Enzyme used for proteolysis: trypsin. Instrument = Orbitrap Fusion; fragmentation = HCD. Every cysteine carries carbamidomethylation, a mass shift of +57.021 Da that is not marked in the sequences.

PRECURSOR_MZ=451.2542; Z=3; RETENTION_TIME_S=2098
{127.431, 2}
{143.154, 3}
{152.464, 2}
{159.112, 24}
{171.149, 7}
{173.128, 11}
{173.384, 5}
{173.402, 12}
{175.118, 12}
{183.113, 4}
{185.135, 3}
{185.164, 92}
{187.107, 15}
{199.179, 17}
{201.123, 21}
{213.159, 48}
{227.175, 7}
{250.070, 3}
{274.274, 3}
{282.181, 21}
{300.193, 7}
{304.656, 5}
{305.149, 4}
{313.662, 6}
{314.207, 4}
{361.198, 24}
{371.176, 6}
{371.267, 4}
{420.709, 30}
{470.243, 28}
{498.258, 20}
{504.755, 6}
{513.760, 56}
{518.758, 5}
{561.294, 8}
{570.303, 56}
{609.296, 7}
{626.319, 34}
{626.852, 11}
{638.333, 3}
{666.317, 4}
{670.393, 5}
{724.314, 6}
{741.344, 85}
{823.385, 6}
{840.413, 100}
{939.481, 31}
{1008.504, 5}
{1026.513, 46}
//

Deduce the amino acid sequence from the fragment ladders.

The precursor sits at m/z 451.2542 with charge 3+, so the neutral mass is 1350.741 Da.

y ladder, starting at 19.018 for water plus a proton, read from the C-terminus:
y1 175.118: +156.100 = R
y2 361.198: +186.080 = W
y3 498.258: +137.060 = H
y4 626.319: +128.061 = Q
y5 741.344: +115.025 = D
y6 840.413: +99.069 = V
y7 939.481: +99.068 = V
y8 1026.513: +87.032 = S
Last y ion to MH+: 325.24 = a stretch that the mass alone does not identify

Combined: [325.24]SVVDQHWR. These steps give only the mass of each gap.

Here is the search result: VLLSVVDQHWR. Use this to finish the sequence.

The gap of 325.24 is VLL, calculated 325.237.
Whole peptide: calculated 1350.741 Da, measured 1350.741.

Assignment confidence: 0.99
Matched peaks: 159.112 is int(SV-CO), 173.128 is int(LS-CO), 175.118 is y1, 183.113 is int(LS-H2O), 185.164 is a2, 187.107 is int(SV), 199.179 is int(LL-CO), 201.123 is int(LS), 213.159 is b2, 227.175 is int(LL), 282.181 is int(LSV-H2O), 300.193 is int(LSV), 305.149 is y4-NH3(2+), 313.662 is y4(2+), 314.207 is int(LLS), 361.198 is y2, 371.176 is y5(2+), 420.709 is y6(2+), 470.243 is y7(2+), 498.258 is y3, 504.755 is y8-H2O(2+), 513.760 is y8(2+), 561.294 is y9-H2O(2+), 570.303 is y9(2+), 609.296 is y4-NH3, 626.319 is y4, 724.314 is y5-NH3, 741.344 is y5, 823.385 is y6-NH3, 840.413 is y6, 939.481 is y7, 1008.504 is y8-H2O, 1026.513 is y8